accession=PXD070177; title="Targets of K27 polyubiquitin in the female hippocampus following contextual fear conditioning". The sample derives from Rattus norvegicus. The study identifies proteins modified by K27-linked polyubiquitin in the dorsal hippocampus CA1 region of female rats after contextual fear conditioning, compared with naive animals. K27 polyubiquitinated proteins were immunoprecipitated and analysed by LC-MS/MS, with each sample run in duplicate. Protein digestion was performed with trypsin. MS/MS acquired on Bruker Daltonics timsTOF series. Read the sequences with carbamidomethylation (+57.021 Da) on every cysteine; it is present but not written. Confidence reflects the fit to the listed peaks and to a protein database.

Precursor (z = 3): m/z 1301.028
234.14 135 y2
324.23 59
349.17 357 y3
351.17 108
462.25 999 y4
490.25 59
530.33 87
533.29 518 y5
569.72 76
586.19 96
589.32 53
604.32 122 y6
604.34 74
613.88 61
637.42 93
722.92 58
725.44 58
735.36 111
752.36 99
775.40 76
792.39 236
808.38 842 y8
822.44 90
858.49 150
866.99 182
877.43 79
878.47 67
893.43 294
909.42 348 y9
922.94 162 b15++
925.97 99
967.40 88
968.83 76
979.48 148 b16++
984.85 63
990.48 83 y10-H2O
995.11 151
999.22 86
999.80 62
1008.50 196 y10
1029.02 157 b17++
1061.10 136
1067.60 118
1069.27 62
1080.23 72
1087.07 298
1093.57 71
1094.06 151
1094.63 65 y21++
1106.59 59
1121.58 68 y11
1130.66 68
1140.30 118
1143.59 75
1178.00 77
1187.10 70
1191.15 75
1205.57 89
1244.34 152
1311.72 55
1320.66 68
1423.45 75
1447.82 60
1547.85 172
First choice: YFSFPGELLMRMLQMLVLPLIISSLVTGM(ox)AALDSK
Confidence in the match: high, 90%
Modifications: oxidation on M29
Calculated monoisotopic mass: 3900.0677 Da
Intensity explained: 46%
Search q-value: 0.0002
Protein: Excitatory amino acid transporter 1 (Slc1a3, P24942)
Position in protein: 80-114
Observed mass: 3900.062 Da
Order not shown by the fragments: Y1-Q14, L18-S24, G28-M29, S34-K35